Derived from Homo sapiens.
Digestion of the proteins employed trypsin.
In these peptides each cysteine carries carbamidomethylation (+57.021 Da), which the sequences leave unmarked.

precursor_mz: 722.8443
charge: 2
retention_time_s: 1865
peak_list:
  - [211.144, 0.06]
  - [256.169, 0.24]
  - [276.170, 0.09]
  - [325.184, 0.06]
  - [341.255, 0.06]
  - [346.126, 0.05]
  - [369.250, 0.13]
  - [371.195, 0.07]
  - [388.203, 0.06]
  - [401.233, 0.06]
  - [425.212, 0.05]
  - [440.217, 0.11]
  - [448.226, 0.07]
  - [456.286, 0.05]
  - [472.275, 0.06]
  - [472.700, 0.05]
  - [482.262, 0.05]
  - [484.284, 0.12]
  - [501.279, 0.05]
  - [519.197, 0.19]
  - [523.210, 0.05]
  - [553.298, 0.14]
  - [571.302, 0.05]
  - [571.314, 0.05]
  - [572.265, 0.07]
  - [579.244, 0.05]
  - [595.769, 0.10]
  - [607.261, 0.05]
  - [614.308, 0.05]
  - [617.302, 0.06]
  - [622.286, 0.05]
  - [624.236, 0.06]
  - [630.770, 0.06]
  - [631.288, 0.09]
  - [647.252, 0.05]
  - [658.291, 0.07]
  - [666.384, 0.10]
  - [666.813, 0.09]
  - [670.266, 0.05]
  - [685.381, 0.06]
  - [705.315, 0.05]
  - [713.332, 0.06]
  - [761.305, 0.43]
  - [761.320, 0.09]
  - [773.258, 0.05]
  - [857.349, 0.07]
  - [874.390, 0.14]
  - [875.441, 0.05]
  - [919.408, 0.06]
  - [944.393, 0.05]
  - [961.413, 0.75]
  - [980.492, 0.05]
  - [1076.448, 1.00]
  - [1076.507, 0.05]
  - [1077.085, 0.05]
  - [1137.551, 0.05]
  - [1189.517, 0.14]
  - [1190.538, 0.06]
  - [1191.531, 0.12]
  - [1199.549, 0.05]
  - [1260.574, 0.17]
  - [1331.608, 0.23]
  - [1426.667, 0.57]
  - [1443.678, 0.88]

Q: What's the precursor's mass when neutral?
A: Applying (m/z − 1.00728) × 2 yields 1443.674 Da.

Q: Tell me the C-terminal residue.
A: The residue is arginine (R).

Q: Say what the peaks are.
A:
  276.17 y2
  519.20 y3
  647.25 y4
  761.31 y5
  874.39 y6
  961.41 y7
  1076.45 y8
  1189.52 y9
  1260.57 y10
  1331.61 y11
  256.17 b3
  369.25 b4
  484.28 b5
  571.31 b6
  857.35 y6-NH3
  944.39 y7-NH3
  472.70 y7-NH3²⁺
  622.29 y10-NH3²⁺
  553.30 b6-H2O
  666.38 b7-H2O
  341.26 a4
  456.29 a5
  371.20 internal AAID

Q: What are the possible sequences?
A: IAAIDSLNQY[+79.9663]TR
Conf.: 0.99

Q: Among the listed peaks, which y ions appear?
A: y2, y3, y4, y5, y6, y7, y8, y9, y10 and y11.

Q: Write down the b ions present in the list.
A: b3, b4, b5 and b6.

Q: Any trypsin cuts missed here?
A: Missed sites: 0.

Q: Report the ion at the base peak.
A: That peak, m/z 1076.448, is y8: the last 8 residues (DSLNQYTR), charge 1+.